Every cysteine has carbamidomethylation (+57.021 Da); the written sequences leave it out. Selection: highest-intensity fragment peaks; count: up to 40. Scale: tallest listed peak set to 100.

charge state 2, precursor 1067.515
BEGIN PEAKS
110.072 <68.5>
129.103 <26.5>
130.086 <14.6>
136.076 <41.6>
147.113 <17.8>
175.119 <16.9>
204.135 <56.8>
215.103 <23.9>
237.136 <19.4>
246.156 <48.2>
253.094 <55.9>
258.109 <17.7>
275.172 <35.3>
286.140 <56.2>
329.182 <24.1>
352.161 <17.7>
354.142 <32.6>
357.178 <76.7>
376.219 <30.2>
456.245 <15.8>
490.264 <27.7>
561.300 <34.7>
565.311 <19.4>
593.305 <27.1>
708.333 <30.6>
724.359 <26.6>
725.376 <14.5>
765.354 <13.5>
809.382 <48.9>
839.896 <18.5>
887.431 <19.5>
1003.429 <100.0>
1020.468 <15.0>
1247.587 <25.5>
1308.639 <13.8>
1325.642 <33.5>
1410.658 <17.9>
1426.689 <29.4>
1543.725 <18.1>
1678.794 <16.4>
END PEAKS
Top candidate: VDAAVHDTPNVQYYANTAGK, 0.99
Mods: none | Share of listed intensity explained: 84% | Bonds covered: 16 of 19 | From protein: Glutamine ABC transporter, substrate-binding protein (glnH, A0ABR4RJG4)
Peak annotations: 357.178 (b4); 110.072 (imm(H)); 204.135 (y2); 286.140 (b3); 253.094 (internal HD); 809.382 (b8); 136.076 (imm(Y)); 275.172 (y3); 561.300 (y6); 1325.642 (y12); 354.142 (internal HDT); 708.333 (b7); 376.219 (y4); 1426.689 (y13); 490.264 (y5); 593.305 (b6); 724.359 (y7); 129.103 (y1-H2O); 1247.587 (b12); 329.182 (a4); 215.103 (b2); 887.431 (y8); 237.136 (internal VH); 565.311 (a6); 839.896 (y15++); 1410.658 (b13); 147.113 (y1); 352.161 (internal VHD); 258.109 (internal DAA); 1678.794 (y15); 456.245 (b5); 1020.468 (b10); 130.086 (y1-NH3); 1308.639 (y12-NH3); 765.354 (internal PNVQYY)

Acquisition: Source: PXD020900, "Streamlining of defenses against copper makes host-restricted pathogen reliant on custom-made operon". Species: Bordetella bronchiseptica. The digesting enzyme was trypsin. Instrument of acquisition: Q Exactive.